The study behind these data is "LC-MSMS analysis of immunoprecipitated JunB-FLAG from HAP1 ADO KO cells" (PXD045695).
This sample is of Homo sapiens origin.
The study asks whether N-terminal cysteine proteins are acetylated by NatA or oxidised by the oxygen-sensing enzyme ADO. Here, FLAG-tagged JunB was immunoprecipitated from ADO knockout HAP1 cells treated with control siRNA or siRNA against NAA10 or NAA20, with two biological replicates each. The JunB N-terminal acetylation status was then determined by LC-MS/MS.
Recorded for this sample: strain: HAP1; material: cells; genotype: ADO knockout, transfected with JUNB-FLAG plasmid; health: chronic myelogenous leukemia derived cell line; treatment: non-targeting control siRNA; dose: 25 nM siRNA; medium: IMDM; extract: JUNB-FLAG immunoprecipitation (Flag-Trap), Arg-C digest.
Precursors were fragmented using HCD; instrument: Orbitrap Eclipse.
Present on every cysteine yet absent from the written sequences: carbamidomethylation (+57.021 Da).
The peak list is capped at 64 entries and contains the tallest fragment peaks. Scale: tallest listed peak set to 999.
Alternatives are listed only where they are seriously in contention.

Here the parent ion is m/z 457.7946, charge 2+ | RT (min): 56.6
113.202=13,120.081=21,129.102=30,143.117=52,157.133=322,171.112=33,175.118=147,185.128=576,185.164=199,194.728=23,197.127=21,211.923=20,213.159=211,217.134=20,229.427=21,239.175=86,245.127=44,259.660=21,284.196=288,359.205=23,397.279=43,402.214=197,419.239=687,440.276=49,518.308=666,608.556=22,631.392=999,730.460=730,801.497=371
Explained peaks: y1 +R (175.118); y3 +PF (419.239); y4 +V (518.308); y4²⁺ (259.660); y5 +L (631.392); y6 +V (730.460); y7 +A (801.497); b2 +LA (185.128); b3 +V (284.196); b4 +L (397.279); y3-NH3 (402.214); a2 (157.133); internal-AV-CO (143.117); internal-AV (171.112); internal-VL-CO (185.164); internal-VP (197.127); internal-VL (213.159); internal-PF-CO (217.134); internal-PF (245.127); imm(F) (120.081)
Proposed sequence: LAVLVPFR
Certainty: 0.99
Not ruled out: -
Molecular formula: C45H75N11O9
Precursor error: -0.3 ppm
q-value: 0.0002
Source protein: Beta-1,4-galactosyltransferase 7 (B4GALT7, Q9UBV7)
Taxon: Homo sapiens
Observed mass: 913.575 Da
Residues whose order the peaks leave open: P6-F7